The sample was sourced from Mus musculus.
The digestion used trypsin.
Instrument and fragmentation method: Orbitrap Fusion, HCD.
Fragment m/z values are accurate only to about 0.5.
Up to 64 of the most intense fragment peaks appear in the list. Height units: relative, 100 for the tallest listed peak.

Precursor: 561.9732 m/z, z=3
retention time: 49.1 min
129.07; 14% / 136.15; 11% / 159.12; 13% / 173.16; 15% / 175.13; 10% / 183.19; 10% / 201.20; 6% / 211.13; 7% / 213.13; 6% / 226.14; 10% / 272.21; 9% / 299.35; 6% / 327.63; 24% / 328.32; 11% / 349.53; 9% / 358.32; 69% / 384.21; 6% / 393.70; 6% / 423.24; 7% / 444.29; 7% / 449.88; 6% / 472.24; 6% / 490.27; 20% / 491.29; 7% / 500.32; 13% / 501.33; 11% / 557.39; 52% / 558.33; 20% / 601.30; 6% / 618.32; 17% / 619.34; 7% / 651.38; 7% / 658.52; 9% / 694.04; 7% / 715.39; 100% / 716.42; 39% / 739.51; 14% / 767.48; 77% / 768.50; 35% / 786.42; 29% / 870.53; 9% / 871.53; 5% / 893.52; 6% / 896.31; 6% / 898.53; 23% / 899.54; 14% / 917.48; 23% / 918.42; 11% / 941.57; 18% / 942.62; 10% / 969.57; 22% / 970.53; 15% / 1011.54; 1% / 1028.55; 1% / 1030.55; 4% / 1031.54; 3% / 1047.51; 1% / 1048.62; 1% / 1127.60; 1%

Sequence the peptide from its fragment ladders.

The precursor, m/z 561.9732 with charge state 3+, has neutral mass 1682.898 Da.

y series, read from the C-terminus, starting from water plus a proton (19.018):
y1 175.13: +156.11 = R
y2 272.21: +97.08 = P
y4 490.27: +218.06 = possibly A + F, or A + M(+15.99), or C + D, or M + S
y5 618.32: +128.05 = K/Q
y6 715.39: +97.07 = P
y7 786.42: +71.03 = A
y8 917.48: +131.06 = M
y9 1030.55: +113.07 = L/I
y10 1127.60: +97.05 = P
Subtracting the last y ion from MH+: 556.31 = a stretch of undetermined residues

The b ladder begins at 1.007 (a proton) and is read from the N-terminus:
b(n) 444.29: +443.28 = a stretch of undetermined residues
b(n) 557.39: +113.10 = L/I
b(n) 767.48: +210.09 = possibly L/I + P
b(n) 898.53: +131.05 = M
b(n) 969.57: +71.04 = A

What the steps support is {443.28}LPLMAP(K/Q){218.06}PR; they leave the rest open. L is written for L/I.

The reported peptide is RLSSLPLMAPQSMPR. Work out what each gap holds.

- RLSS: calculated 443.249, observed 443.28
- SM: calculated 218.073, observed 218.06
Whole peptide: calculated 1682.896 Da, measured 1682.898.

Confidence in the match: firm, 99%
What each peak is: y1 at 175.13 | y2 at 272.21 | y4 at 490.27 | y5 at 618.32 | y6 at 715.39 | y6 2+ at 358.32 | y7 at 786.42 | y7 2+ at 393.70 | y8 at 917.48 | y9 at 1030.55 | y10 at 1127.60 | b4 at 444.29 | b5 at 557.39 | b6 2+ at 327.63 | b7 at 767.48 | b7 2+ at 384.21 | b8 at 898.53 | b8 2+ at 449.88 | b9 at 969.57 | y4-H2O at 472.24 | y5-NH3 at 601.30 | a1 at 129.07 | y4 iso1 at 491.29 | b5 iso1 at 558.33 | y5 iso1 at 619.34 | y6 iso1 at 716.42 | b7 iso1 at 768.50 | b8 iso1 at 899.54 | y8 iso1 at 918.42 | b9 iso1 at 970.53 | y9 iso1 at 1031.54